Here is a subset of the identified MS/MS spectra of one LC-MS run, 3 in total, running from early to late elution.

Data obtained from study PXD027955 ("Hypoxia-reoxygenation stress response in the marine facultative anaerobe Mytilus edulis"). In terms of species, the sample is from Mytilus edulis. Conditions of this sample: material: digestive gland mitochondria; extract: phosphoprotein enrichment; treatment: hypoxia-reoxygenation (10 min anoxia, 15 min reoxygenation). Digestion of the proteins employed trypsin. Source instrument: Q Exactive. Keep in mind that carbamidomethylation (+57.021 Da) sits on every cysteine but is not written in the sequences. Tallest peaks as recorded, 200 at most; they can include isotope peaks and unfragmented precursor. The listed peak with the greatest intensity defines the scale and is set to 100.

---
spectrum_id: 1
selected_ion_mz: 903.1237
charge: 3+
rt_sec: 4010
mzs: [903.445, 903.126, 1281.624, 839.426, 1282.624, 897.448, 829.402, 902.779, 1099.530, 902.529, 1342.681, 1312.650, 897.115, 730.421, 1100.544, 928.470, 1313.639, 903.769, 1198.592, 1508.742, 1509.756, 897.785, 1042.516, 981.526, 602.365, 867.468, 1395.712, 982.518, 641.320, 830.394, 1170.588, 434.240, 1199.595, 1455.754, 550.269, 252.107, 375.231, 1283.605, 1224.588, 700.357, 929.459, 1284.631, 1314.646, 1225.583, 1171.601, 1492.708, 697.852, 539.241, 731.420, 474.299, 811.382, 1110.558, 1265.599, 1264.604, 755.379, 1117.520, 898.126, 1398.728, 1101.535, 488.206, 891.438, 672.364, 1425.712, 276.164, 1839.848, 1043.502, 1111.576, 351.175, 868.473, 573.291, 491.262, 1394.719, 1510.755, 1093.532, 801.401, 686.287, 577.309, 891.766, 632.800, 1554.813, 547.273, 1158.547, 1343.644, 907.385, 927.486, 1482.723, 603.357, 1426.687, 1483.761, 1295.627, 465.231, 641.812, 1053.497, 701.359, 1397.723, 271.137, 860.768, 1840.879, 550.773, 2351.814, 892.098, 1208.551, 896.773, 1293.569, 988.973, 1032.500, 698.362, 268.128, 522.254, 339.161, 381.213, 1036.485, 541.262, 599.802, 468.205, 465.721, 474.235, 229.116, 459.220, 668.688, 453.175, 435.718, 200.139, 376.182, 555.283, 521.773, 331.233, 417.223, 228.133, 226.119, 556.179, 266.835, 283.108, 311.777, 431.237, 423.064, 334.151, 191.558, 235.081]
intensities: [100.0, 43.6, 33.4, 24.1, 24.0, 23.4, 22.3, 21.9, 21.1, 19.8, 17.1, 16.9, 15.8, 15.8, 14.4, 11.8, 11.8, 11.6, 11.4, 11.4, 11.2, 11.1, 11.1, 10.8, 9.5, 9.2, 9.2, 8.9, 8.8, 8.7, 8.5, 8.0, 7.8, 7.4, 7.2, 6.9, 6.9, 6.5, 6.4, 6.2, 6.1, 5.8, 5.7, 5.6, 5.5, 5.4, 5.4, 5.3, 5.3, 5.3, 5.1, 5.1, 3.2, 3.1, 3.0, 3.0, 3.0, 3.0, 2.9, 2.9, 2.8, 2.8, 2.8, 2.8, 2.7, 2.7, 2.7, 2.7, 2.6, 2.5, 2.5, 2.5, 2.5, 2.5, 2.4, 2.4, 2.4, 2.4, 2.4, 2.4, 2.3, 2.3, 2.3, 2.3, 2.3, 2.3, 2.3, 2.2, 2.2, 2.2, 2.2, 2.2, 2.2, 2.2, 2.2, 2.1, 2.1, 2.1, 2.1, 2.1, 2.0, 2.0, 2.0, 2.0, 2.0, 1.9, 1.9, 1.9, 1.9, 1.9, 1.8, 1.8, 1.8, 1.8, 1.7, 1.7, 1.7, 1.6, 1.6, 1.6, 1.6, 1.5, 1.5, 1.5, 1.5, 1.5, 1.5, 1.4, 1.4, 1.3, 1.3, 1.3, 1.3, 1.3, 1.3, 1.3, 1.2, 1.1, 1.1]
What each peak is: 1281.62 -> y(11), 1282.62 -> y(11)+i, 897.45 -> precursor-NH3(3+)+i, 829.40 -> b(7), 902.78 -> precursor(3+), 1099.53 -> b(10), 1312.65 -> b(12), 897.12 -> precursor-NH3(3+), 730.42 -> y(6), 928.47 -> b(8), 1198.59 -> b(11), 1508.74 -> y(13), 1509.76 -> y(13)+i, 897.79 -> precursor-NH3(3+)+2i, 1042.52 -> b(9), 981.53 -> y(8), 602.37 -> y(5), 867.47 -> y(7), 1395.71 -> y(12)+i, 641.32 -> y(11)(2+), 434.24 -> y(7)(2+), 1199.60 -> b(11)+i, 550.27 -> b(10)(2+), 252.11 -> int NH, 375.23 -> y(3), 1224.59 -> y(10), 700.36 -> b(6), 1225.58 -> y(10)+i, 697.85 -> y(12)(2+), 731.42 -> y(6)+i, 474.30 -> y(4), 811.38 -> b(7)-H2O, 1110.56 -> y(9), 1265.60 -> y(11)-NH3+i, 1264.60 -> y(11)-NH3, 898.13 -> precursor-NH3(3+)+3i, 1398.73 -> a(13)+i, 488.21 -> b(4), 672.36 -> a(6), 1425.71 -> b(13), 276.16 -> y(2), 1839.85 -> b(17), 868.47 -> y(7)+i, 491.26 -> y(8)(2+), 1394.72 -> y(12), 1510.76 -> y(13)+2i, 1093.53 -> y(9)-NH3, 801.40 -> a(7), 632.80 -> y(11)-NH3(2+), 547.27 -> y(9)-NH3(2+), 1482.72 -> b(14), 1295.63 -> b(12)-NH3, 701.36 -> b(6)+i, 1397.72 -> a(13), 271.14 -> int VNG, 550.77 -> b(10)(2+)+i, 896.77 -> precursor-H2O(3+), 988.97 -> b(18)(2+), 541.26 -> b(10)-H2O(2+), 599.80 -> b(11)(2+), 229.12 -> int VE, 200.14 -> int NI-CO, 228.13 -> int NI
Likeliest peptide: ESDRIVEVNGVNIGNENHQQVVTR via the M+1 peak
Assignment confidence: 98%
Calculated mass: 2705.3481 Da; Matched intensity: 52%; Backbone bonds with an ion: 18 of 23; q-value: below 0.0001; Observed mass: 2706.349 Da (M+1 peak)

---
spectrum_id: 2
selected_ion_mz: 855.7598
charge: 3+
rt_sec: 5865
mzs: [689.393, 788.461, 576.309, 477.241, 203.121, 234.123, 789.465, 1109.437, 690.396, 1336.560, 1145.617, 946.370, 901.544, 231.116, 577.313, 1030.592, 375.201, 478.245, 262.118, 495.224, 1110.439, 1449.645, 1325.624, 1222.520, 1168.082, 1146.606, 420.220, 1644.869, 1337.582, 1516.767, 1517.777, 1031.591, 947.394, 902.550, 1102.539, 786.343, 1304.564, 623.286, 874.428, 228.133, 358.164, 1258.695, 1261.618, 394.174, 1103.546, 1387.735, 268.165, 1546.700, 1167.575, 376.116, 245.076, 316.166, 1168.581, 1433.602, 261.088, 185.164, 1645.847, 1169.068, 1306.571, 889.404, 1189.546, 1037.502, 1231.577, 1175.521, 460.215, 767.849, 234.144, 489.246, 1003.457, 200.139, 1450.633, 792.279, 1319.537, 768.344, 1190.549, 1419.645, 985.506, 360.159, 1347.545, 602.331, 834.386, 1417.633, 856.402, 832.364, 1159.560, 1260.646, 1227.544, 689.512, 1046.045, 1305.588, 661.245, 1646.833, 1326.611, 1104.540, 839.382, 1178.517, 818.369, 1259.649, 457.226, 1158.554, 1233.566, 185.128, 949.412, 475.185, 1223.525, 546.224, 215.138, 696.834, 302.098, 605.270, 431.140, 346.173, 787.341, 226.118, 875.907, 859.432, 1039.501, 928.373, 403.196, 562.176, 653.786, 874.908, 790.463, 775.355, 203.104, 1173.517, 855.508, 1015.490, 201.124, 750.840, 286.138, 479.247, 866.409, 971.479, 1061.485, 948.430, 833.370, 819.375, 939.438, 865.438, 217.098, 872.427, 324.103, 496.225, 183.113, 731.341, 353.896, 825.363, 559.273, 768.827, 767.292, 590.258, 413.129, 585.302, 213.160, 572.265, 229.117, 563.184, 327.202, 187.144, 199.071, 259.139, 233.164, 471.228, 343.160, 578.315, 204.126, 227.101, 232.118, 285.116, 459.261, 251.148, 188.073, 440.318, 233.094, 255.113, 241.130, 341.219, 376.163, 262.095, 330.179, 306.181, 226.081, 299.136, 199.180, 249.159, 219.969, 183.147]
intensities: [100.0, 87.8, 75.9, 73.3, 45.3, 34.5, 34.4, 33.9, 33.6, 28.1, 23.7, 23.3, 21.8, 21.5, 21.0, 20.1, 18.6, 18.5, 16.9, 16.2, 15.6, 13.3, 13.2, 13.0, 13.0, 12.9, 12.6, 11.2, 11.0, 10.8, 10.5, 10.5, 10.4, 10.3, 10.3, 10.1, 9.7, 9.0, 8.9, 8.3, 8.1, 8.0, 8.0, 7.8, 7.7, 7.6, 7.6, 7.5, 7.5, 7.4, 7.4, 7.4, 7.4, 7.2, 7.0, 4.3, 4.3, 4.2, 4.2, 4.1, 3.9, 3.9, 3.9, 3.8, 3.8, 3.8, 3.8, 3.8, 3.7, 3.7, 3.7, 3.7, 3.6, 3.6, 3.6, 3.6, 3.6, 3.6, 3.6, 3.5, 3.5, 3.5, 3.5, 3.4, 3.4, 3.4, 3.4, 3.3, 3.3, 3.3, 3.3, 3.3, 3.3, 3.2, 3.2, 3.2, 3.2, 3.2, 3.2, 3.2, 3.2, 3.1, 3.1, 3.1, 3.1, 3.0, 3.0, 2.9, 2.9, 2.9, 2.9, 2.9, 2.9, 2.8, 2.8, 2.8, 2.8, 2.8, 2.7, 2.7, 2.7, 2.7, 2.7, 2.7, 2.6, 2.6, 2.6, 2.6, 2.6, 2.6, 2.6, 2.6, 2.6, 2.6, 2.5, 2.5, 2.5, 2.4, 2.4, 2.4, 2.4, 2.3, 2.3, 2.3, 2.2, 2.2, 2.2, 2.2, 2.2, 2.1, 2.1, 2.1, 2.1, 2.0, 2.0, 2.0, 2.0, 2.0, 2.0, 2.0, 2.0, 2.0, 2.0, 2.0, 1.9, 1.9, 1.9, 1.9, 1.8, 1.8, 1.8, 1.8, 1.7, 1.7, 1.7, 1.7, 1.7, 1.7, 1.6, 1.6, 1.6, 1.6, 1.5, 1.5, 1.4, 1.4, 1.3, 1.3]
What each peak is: 689.39 -> y(7), 788.46 -> y(8), 576.31 -> y(6), 477.24 -> y(5), 203.12 -> a(2), 789.47 -> y(8)+i, 690.40 -> y(7)+i, 1145.62 -> y(11), 901.54 -> y(9), 231.12 -> b(2), 577.31 -> y(6)+i, 1030.59 -> y(10), 478.25 -> y(5)+i, 1168.08 -> y(21)(2+)+i, 420.22 -> y(4), 1644.87 -> y(15), 1516.77 -> y(14), 1517.78 -> y(14)+i, 1031.59 -> y(10)+i, 902.55 -> y(9)+i, 1258.70 -> y(12), 1387.74 -> y(13), 1167.58 -> y(21)(2+), 376.12 -> int MED, 245.08 -> int ED, 1168.58 -> y(21)(2+)+2i, 261.09 -> int ME, 185.16 -> int IV-CO, 1306.57 -> b(11), 460.22 -> y(5)-NH3, 767.85 -> b(13)(2+), 792.28 -> b(7), 768.34 -> b(13)(2+)+i, 1419.65 -> b(12), 360.16 -> b(3), 832.36 -> b(14)(2+), 661.25 -> b(6), 457.23 -> int DEIV, 1158.55 -> y(21)-H2O(2+), 475.19 -> b(4), 546.22 -> b(5), 302.10 -> int DAD, 431.14 -> int EDAD, 346.17 -> y(3)-NH3, 403.20 -> y(4)-NH3, 653.79 -> b(11)(2+), 790.46 -> y(8)+2i, 201.12 -> int ID-CO, 479.25 -> y(5)+2i, 559.27 -> y(6)-NH3, 213.16 -> int IV, 229.12 -> int ID, 327.20 -> int LVGG, 259.14 -> y(2)-NH3, 578.32 -> y(6)+2i, 204.13 -> a(2)+i, 232.12 -> b(2)+i, 233.09 -> int ME-CO
Likeliest peptide: VMEDADMKKEEIDEIVLVGGSTR via the M+1 peak
Assignment confidence: 99%
Calculated mass: 2563.2510 Da; Matched intensity: 55%; Backbone bonds with an ion: 18 of 22; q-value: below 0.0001; Observed mass: 2564.258 Da (M+1 peak)

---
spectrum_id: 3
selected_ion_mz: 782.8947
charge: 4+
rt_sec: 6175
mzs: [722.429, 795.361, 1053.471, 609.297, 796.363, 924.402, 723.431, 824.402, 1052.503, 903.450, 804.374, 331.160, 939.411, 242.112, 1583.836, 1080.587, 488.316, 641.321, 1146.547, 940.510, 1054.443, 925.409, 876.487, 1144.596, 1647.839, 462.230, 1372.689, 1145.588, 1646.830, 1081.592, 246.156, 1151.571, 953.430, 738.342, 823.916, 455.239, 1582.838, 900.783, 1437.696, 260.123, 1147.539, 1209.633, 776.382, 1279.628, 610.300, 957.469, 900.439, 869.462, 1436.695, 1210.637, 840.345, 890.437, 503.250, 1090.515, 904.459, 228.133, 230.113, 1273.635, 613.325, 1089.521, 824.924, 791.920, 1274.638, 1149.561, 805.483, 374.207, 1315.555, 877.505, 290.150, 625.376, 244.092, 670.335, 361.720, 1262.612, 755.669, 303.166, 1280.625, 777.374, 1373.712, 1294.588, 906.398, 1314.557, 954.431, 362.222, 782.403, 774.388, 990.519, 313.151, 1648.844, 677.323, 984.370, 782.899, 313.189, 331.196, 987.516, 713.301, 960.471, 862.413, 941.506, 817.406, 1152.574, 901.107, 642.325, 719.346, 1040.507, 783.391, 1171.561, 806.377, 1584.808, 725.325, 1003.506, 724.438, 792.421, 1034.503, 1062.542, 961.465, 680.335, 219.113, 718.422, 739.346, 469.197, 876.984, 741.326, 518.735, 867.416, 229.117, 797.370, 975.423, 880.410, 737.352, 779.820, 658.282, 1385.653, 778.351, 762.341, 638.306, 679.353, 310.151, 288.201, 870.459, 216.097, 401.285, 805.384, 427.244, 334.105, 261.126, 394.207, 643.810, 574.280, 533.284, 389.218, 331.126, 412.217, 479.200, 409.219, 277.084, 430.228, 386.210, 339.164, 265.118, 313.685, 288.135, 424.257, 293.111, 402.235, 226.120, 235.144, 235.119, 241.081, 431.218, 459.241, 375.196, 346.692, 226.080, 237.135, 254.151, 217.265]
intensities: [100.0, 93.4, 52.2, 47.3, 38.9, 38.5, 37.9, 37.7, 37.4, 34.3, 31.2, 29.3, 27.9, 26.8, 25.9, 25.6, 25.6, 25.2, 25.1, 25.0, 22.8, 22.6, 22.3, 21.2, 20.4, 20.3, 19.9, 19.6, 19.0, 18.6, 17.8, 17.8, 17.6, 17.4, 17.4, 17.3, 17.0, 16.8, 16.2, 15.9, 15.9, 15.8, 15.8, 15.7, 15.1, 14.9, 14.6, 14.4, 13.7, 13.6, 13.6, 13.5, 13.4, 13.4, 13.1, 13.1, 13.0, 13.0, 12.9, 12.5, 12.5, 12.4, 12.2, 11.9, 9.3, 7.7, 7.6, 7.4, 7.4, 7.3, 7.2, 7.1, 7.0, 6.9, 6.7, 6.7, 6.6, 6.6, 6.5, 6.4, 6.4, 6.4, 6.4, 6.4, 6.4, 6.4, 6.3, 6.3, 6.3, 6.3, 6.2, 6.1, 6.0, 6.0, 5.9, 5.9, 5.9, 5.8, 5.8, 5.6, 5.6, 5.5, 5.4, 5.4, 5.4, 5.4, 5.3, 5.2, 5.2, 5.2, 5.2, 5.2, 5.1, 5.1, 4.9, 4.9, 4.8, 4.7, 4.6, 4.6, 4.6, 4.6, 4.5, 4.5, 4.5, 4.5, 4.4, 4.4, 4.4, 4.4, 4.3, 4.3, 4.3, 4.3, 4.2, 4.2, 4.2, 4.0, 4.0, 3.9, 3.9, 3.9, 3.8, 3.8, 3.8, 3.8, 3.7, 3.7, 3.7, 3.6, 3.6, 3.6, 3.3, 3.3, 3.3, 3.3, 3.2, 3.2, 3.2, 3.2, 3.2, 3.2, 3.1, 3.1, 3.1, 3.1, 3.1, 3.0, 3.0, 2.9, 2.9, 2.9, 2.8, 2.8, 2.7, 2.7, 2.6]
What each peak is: 722.43 -> y(6), 723.43 -> y(6)+i, 331.16 -> b(4), 242.11 -> b(3)-H2O, 1583.84 -> y(14)-CH4SO+i, 1080.59 -> y(10)-CH4SO, 488.32 -> y(4), 940.51 -> y(8), 1144.60 -> y(10), 1647.84 -> y(14)+i, 1372.69 -> y(12)-CH4SO, 1646.83 -> y(14), 1081.59 -> y(10)-CH4SO+i, 823.92 -> y(14)(2+), 1582.84 -> y(14)-CH4SO, 1437.70 -> y(12)+i, 260.12 -> b(3), 1209.63 -> y(11)-CH4SO, 869.46 -> y(7), 1436.70 -> y(12), 1210.64 -> y(11)-CH4SO+i, 503.25 -> int PIYE, 228.13 -> int GAV, 230.11 -> int TGA, 1273.64 -> y(11), 791.92 -> y(14)-CH4SO(2+), 1274.64 -> y(11)+i, 374.21 -> int PIY, 625.38 -> y(5), 361.72 -> y(6)(2+), 303.17 -> a(4), 362.22 -> y(6)(2+)+i, 313.15 -> b(4)-H2O, 1648.84 -> y(14)+2i, 313.19 -> y(5)(2+), 862.41 -> y(24)(3+), 941.51 -> y(8)+i, 724.44 -> y(6)+2i, 792.42 -> y(14)-CH4SO(2+)+i, 310.15 -> int THA, 288.20 -> y(2), 870.46 -> y(7)+i, 401.29 -> y(3), 261.13 -> b(3)+i, 412.22 -> b(5)-H2O, 409.22 -> int VTHA, 430.23 -> b(5), 402.24 -> a(5)
Likeliest peptide: TTGAVLDSGDGVTHAVPIYEGFAM[Oxidation]PHSIIR via the M+1 peak
Assignment confidence: 90%
Calculated mass: 3126.5444 Da; Matched intensity: 35%; Backbone bonds with an ion: 15 of 29; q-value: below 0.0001; Source protein: ACTR1 (MEDL_5321, A0A8S3Q404); Observed mass: 3127.550 Da (M+1 peak)